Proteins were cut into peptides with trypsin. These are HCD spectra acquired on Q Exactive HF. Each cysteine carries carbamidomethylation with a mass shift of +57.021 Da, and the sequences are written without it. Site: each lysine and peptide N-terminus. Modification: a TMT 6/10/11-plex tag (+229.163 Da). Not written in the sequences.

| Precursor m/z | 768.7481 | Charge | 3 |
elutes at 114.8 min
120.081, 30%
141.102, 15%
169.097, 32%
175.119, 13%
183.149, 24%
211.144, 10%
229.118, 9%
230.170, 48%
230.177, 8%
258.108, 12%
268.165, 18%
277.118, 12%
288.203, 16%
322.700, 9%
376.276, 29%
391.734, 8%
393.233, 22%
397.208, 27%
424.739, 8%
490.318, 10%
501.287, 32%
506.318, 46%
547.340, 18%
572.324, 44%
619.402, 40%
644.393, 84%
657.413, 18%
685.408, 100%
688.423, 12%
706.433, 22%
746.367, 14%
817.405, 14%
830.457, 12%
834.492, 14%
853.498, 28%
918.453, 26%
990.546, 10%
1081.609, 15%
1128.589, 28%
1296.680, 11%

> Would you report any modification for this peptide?
No, there is none to report.

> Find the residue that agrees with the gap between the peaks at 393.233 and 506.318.
A difference of 113.085 is observed; it matches leucine or isoleucine (L/I), residue mass 113.084.

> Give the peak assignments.
175.119: y1 +R
288.203: y2 +L
746.367: y6
817.405: y7 +A
918.453: y8 +T
1128.589: y10 +PL
1296.680: y12 +PA
393.233: b1 +Y
506.318: b2 +L
619.402: b3 +L
706.433: b4 +S
834.492: b5 +Q
688.423: b4-H2O
990.546: b7-H2O
230.170: cleaved tag

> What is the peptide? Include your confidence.
YLLSQSSPAPLTAAEEELR
Chance of being right: 99%

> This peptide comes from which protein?
Twinfilin-1 (TWF1, Q12792), residues 137 to 155.